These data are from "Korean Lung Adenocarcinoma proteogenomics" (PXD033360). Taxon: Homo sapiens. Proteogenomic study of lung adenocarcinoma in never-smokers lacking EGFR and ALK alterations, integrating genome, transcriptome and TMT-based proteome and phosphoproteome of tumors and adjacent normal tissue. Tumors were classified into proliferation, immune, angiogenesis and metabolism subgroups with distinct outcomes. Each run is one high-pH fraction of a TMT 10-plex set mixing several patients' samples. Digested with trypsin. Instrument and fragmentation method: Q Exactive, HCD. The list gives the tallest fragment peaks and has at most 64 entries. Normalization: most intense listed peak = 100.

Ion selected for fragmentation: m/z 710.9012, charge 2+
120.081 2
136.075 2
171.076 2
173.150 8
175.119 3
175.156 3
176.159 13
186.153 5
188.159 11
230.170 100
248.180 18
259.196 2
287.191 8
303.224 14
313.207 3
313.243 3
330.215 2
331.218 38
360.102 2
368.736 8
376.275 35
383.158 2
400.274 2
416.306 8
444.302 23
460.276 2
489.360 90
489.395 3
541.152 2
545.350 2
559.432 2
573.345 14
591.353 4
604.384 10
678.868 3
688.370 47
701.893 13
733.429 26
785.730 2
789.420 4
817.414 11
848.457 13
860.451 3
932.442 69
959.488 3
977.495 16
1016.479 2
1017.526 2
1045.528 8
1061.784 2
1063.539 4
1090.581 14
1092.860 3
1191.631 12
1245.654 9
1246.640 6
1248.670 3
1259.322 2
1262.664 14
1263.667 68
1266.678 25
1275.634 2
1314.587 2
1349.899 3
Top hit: (tmt)-TIEDEDLK(tmt) (confident)
Modifications: a TMT 6/10/11-plex tag on the N-terminus and a TMT 6/10/11-plex tag on K8; Chemical formula: C56[13C]8H107N11[15N]2O22; Calculated monoisotopic mass: 1419.7863 Da; Intensity explained: 67%; Cleavages seen: 7 of 7; Taxon: Homo sapiens; Precursor neutral mass: 1419.788 Da; Order not shown by the fragments: none
Assignments: whole tag 230.170; y2 489.360; b6 932.442; b4 688.370; b1 331.218; y1 376.275; y4 733.429; b2 444.302; y6 977.495; b3 573.345; y7 1090.581; a1 303.224; y5 848.457; precursor-H2O++ 701.893; b5 817.414; y3 604.384; a2 416.306; b7 1045.528; a5 789.420; y6-H2O 959.488; a7 1017.526; a3 545.350; int. DED 360.102